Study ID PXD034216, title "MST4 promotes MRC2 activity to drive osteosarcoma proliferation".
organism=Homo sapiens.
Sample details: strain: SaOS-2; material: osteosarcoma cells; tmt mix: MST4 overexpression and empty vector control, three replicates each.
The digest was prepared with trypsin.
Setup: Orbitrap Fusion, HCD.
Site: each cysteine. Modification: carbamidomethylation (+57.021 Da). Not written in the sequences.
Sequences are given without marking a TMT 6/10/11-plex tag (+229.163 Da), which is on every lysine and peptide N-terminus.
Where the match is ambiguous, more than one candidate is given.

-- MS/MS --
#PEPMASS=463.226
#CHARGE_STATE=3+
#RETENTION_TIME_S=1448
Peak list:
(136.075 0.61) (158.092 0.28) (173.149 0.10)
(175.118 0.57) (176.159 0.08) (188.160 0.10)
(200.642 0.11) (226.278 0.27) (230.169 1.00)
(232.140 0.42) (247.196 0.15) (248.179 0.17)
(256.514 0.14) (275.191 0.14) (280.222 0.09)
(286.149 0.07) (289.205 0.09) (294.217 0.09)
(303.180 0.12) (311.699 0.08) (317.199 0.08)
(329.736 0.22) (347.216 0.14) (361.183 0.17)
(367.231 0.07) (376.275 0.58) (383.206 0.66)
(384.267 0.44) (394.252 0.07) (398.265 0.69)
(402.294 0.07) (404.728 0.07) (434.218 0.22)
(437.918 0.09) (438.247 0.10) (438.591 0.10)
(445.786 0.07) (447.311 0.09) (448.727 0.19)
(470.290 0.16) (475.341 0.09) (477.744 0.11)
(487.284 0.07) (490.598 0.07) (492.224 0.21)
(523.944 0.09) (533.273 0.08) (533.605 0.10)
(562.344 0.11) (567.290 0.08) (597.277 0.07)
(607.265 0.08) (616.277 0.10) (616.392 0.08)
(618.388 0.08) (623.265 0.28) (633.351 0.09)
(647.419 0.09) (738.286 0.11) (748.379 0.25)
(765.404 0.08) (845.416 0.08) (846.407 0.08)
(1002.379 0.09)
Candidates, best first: {"RTYDMMEGR": 0.99}
Molecular formula: C54[13C]4H95N16[15N]O18S2
Calculated monoisotopic mass: 1386.6587 Da
Matched intensity: 44%
Bonds covered: 6 of 8
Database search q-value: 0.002
Protein: Nuclear receptor corepressor 2 (NCOR2, Q9Y618)
Residues: 1309-1317
Protein's organism: Homo sapiens
Precursor neutral mass: 1386.656 Da
Residues whose order the peaks leave open: R1-Y3
Peak annotations: {"136.075": "imm. Y", "158.092": "y1-NH3", "175.118": "y1", "230.169": "cleaved tag", "232.140": "y2", "361.183": "y3", "383.206": "b4^2+", "448.727": "b5^2+", "470.290": "b2-NH3", "492.224": "y4", "623.265": "y5", "633.351": "b3-NH3", "738.286": "y6", "748.379": "b4-NH3", "765.404": "b4"}